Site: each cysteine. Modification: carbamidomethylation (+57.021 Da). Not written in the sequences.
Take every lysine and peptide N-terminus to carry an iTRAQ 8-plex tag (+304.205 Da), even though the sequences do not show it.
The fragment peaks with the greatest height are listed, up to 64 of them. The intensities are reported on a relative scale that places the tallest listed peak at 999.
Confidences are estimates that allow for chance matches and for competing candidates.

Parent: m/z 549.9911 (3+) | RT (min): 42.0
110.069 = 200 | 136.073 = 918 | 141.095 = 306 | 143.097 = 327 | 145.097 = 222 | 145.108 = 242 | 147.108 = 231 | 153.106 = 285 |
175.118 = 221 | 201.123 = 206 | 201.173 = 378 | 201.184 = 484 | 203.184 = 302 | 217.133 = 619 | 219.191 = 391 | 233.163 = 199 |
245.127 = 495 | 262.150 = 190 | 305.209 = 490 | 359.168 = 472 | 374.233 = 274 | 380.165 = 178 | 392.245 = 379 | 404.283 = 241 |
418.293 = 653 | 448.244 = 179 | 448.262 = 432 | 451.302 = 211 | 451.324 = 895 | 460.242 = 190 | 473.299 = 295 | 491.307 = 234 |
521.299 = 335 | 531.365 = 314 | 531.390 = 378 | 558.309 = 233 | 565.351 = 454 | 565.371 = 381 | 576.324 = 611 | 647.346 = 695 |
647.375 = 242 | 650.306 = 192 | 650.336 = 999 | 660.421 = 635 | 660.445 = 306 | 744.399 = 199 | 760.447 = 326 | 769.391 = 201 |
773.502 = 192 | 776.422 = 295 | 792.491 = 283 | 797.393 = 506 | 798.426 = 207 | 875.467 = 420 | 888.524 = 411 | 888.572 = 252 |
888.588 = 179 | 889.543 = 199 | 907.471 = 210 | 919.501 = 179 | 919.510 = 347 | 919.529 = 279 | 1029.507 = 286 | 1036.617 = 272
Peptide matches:
1. LLELDLAQSVSR (99%)
Calculated mass: 1646.9510 Da
Precursor error: +0.3 ppm
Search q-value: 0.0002
Neutral mass: 1646.951 Da
Order not fixed by the main ion series: L2-E3, A7-Q8, S9-V10
Assigned peaks:
110.069 = 200 [none] | 136.073 = 918 [none] | 141.095 = 306 [none] | 143.097 = 327 [none] | 145.097 = 222 [none] | 145.108 = 242 [none] | 147.108 = 231 [none] | 153.106 = 285 [none] |
175.118 = 221 [y1] | 201.123 = 206 [none] | 201.173 = 378 [none] | 201.184 = 484 [none] | 203.184 = 302 [none] | 217.133 = 619 [none] | 219.191 = 391 [none] | 233.163 = 199 [none] |
245.127 = 495 [y2-NH3] | 262.150 = 190 [y2] | 305.209 = 490 [intact tag] | 359.168 = 472 [none] | 374.233 = 274 [none] | 380.165 = 178 [none] | 392.245 = 379 [none] | 404.283 = 241 [none] |
418.293 = 653 [b1] | 448.244 = 179 [y4] | 448.262 = 432 [none] | 451.302 = 211 [none] | 451.324 = 895 [none] | 460.242 = 190 [none] | 473.299 = 295 [none] | 491.307 = 234 [none] |
521.299 = 335 [none] | 531.365 = 314 [none] | 531.390 = 378 [none] | 558.309 = 233 [none] | 565.351 = 454 [none] | 565.371 = 381 [none] | 576.324 = 611 [none] | 647.346 = 695 [y6] |
647.375 = 242 [none] | 650.306 = 192 [none] | 650.336 = 999 [none] | 660.421 = 635 [b3] | 660.445 = 306 [none] | 744.399 = 199 [none] | 760.447 = 326 [none] | 769.391 = 201 [none] |
773.502 = 192 [b4] | 776.422 = 295 [none] | 792.491 = 283 [none] | 797.393 = 506 [none] | 798.426 = 207 [none] | 875.467 = 420 [y8] | 888.524 = 411 [b5] | 888.572 = 252 [none] |
888.588 = 179 [none] | 889.543 = 199 [none] | 907.471 = 210 [none] | 919.501 = 179 [none] | 919.510 = 347 [none] | 919.529 = 279 [none] | 1029.507 = 286 [none] | 1036.617 = 272 [none]

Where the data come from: Sample from Arachis hypogaea. The sample: run type: fraction series; material: shell; extract: high-pH reversed-phase peptide fraction; itraq channels: mixed treatment conditions. Protease for the digest: trypsin. The mass spectrometer used for acquisition was TripleTOF 5600.